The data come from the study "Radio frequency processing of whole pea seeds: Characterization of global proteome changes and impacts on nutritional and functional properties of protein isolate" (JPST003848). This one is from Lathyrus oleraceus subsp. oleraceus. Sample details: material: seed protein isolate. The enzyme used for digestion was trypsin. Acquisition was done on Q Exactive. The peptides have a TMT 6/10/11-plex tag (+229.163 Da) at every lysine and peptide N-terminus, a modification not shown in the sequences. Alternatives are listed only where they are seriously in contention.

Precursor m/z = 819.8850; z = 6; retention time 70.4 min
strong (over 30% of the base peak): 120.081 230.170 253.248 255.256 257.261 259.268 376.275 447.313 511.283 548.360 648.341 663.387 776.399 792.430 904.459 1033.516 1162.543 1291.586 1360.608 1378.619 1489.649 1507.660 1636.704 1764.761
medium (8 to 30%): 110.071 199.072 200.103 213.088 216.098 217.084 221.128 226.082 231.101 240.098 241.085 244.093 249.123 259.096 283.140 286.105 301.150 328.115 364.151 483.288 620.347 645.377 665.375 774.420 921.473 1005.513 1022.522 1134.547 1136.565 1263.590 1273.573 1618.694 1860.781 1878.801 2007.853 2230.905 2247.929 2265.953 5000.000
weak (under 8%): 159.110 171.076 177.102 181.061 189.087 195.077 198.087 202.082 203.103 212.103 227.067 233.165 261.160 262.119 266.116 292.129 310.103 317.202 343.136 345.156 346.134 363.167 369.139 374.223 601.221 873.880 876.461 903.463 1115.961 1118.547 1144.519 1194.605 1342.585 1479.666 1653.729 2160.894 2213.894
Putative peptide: SGHHQQQEESEEQNEGNSVLSGFSSEFLAQTFNTEEDTAK
Conf.: 90%
Other contenders: none in contention
Modifications: only the fixed ones
Chemical formula: C201[13C]8H315N55[15N]2O80
Precursor error: +2.5 ppm
Explained intensity: 55%
Bond coverage: 14 of 39
Protein match: Cupin type-1 domain-containing protein (KIW84_061509, A0A9D5A2F4)
Protein's organism: Pisum sativum
Precursor neutral mass: 4913.266 Da
Order taken from the database: Q7-F32
Explained peaks: 376.275 y1 +K, 447.313 y2 +A, 548.360 y3 +T, 663.387 y4 +D, 792.430 y5 +E, 921.473 y6 +E, 1022.522 y7 +T, 1136.565 y8 +N, 317.202 b1 +S, 374.223 b2 +G, 511.283 b3 +H, 648.341 b4 +H, 776.399 b5 +Q, 904.459 b6 +Q, 645.377 y4-18, 774.420 y5-18, 903.463 y6-18, 1118.547 y8-18, 1273.573 b9-17, 1360.608 b10-17, 1489.649 b11-17, 1618.694 b12-17, 873.880 b13-17^2, 1860.781 b14-17, 2160.894 b17-17, 2247.929 b18-17, 483.288 a3, 620.347 a4, 876.461 a6, 198.087 int. NT-18, 200.103 int. AQ, 202.082 int. NS, 216.098 int. NT, 221.128 int. TF-28, 226.082 int. NE-18, 233.165 int. FL-28, 244.093 int. NE, 249.123 int. TF, 261.160 int. FL, 262.119 int. FN, 283.140 int. NSV-18, 292.129 int. SGF, 301.150 int. NSV, 345.156 int. TFN-18, 363.167 int. TFN, 364.151 int. SEF, 110.071 immonium H, 120.081 immonium F, 230.170 whole tag